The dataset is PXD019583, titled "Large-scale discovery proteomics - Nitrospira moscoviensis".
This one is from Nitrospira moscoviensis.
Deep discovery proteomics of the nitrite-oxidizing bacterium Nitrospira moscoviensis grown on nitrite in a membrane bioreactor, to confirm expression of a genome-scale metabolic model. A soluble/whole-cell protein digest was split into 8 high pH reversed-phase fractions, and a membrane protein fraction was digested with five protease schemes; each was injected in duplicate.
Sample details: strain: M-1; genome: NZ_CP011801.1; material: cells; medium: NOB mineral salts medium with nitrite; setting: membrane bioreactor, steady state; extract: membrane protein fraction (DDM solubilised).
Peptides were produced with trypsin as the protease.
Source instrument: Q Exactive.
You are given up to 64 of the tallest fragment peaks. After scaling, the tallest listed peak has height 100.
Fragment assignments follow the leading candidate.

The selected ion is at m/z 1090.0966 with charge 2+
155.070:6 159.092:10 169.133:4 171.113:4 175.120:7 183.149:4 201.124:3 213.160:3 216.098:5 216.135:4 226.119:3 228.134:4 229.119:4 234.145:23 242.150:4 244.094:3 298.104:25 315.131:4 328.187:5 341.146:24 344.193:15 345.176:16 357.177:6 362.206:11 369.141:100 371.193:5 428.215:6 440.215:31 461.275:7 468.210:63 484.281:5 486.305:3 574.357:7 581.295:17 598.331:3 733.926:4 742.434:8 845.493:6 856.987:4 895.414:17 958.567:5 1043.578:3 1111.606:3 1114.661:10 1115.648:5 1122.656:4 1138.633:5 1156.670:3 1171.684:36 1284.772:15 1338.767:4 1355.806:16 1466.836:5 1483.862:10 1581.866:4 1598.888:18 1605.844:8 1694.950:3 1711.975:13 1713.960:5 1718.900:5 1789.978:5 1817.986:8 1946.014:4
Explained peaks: 234.145 -> y2 +SK, 362.206 -> y3 +Q, 461.275 -> y4 +V, 574.357 -> y5 +L, 845.493 -> y7 +RD, 958.567 -> y8 +L, 1114.661 -> y10 +GV, 1171.684 -> y11 +G, 1284.772 -> y12 +L, 1355.806 -> y13 +A, 1483.862 -> y14 +Q, 742.434 -> y14^2, 1598.888 -> y15 +D, 1711.975 -> y16 +L, 298.104 -> b3 +[Gln->pyro-Glu]-QDA, 369.141 -> b4 +A, 468.210 -> b5 +V, 581.295 -> b6 +L, 895.414 -> b9 +DQA, 1718.900 -> b17, 1817.986 -> b18 +V, 216.135 -> y2-H2O, 344.193 -> y3-H2O, 345.176 -> y3-NH3, 1338.767 -> y13-NH3, 1466.836 -> y14-NH3, 733.926 -> y14-NH3^2, 1581.866 -> y15-NH3, 1694.950 -> y16-NH3, 341.146 -> a4, 440.215 -> a5, 1789.978 -> a18, 171.113 -> internal AV, 201.124 -> internal LD-CO, 213.160 -> internal VL, 216.098 -> internal QS, 228.134 -> internal VQ, 229.119 -> internal LD, 242.150 -> internal AAV, 244.094 -> internal DQ, 315.131 -> internal DQA, 328.187 -> internal VLD, 357.177 -> internal LDQ, 428.215 -> internal LDQA
Suggested sequence: [Gln->pyro-Glu]-QDAAVLDQALGGVLRDLVQSK (99%)
PTMs: cyclisation to pyroglutamate on the N-terminus
Molecular formula: C94H159N27O32
Error: +6.5 ppm
Cleavages seen: 15 of 20
Protein match: Probable cytosol aminopeptidase (pepA, A0A0K2G6Y2)
Protein positions: 34-54
Taxon: Nitrospira moscoviensis
Measured neutral mass: 2178.179 Da
Order taken from the database: Q1-A3, G12-V13, R15-D16, S20-K21